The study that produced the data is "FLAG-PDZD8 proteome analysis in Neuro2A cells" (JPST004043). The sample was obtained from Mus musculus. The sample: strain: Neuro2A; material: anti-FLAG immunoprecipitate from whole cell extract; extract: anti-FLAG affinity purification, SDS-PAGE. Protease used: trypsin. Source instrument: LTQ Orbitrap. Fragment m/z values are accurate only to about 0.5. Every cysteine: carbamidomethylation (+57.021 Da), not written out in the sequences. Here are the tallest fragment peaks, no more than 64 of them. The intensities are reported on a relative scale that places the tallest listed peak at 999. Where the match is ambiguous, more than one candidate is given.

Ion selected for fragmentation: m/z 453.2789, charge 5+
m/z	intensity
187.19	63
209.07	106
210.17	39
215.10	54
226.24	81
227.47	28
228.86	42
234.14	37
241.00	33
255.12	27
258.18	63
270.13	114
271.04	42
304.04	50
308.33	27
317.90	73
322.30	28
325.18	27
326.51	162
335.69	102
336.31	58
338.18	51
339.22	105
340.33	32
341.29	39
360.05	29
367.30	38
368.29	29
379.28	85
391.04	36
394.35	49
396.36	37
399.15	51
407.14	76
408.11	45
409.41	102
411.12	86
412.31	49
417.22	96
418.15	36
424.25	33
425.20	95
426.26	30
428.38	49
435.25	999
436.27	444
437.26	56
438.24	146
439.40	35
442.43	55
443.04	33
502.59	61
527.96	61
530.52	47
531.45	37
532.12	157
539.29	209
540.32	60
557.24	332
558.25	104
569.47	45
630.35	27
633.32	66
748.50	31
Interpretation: RTPTTLSIKPLGAISPVLNRK
Reliability: firm
Calculated monoisotopic mass: 2261.3583 Da
Error: -0.1 ppm
Cleavages seen: 5 of 20
Protein: PDZ domain-containing protein 8 (Pdzd8, B9EJ80)
Residues: 518-538
Stretches of unproven order: R1-T2, P3-T5, I8-L18, N19-K21
Assignments: y3^2 = 209.07, b2 = 258.18, b6^2 = 335.69, b7^2 = 379.28, y3 = 417.22, y3 M+1 = 418.15, b4-H2O = 438.24, b4-H2O M+1 = 439.40, b5-H2O or b10-H2O^2 = 539.29, b5 = 557.24, b5 M+1 = 558.25